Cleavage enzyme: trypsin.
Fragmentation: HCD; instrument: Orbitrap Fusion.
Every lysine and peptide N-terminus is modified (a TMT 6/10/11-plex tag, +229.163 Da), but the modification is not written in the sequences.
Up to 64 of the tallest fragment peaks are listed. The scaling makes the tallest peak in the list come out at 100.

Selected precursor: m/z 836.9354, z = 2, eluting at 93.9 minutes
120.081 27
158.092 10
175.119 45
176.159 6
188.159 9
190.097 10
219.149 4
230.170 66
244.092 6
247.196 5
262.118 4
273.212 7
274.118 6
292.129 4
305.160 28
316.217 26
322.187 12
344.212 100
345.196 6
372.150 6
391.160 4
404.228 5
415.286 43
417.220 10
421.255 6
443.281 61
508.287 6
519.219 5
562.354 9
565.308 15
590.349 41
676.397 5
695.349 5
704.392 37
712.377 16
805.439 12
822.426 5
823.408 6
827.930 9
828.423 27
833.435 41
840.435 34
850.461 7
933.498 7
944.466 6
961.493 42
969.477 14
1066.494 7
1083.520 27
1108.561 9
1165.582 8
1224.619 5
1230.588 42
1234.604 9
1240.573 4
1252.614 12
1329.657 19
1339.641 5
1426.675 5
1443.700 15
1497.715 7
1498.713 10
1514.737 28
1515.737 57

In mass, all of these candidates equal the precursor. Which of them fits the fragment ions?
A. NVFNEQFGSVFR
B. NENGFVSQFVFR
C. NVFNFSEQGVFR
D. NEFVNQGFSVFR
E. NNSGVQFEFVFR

A. b and y ions matched in the spectrum: 20 for A, 6 for B, 13 for C, 12 for D and 6 for E.

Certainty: high, 99%
Marked peaks: 120.081 F immonium; 158.092 y1-NH3; 175.119 y1; 230.170 cleaved tag; 244.092 internal-NE; 262.118 internal-FN; 274.118 internal-FGS-H2O; 292.129 internal-FGS; 305.160 y2-NH3; 316.217 a1; 322.187 y2; 344.212 b1; 372.150 internal-NEQ; 391.160 internal-FNE; 404.228 y3-NH3; 415.286 a2; 421.255 y3; 443.281 b2; 508.287 y4; 519.219 internal-FNEQ; 562.354 a3; 565.308 y5; 590.349 b3; 676.397 a4; 695.349 y6-NH3; 704.392 b4; 712.377 y6; 805.439 a5; 822.426 y7-H2O; 823.408 y7-NH3; 827.930 parent-H2O²⁺; 828.423 parent-NH3²⁺; 833.435 b5; 840.435 y7; 933.498 a6; 944.466 b6-NH3; 961.493 b6; 969.477 y8; 1066.494 y9-NH3; 1083.520 y9; 1108.561 b7; 1165.582 b8; 1224.619 a9; 1230.588 y10; 1234.604 b9-H2O; 1252.614 b9; 1329.657 y11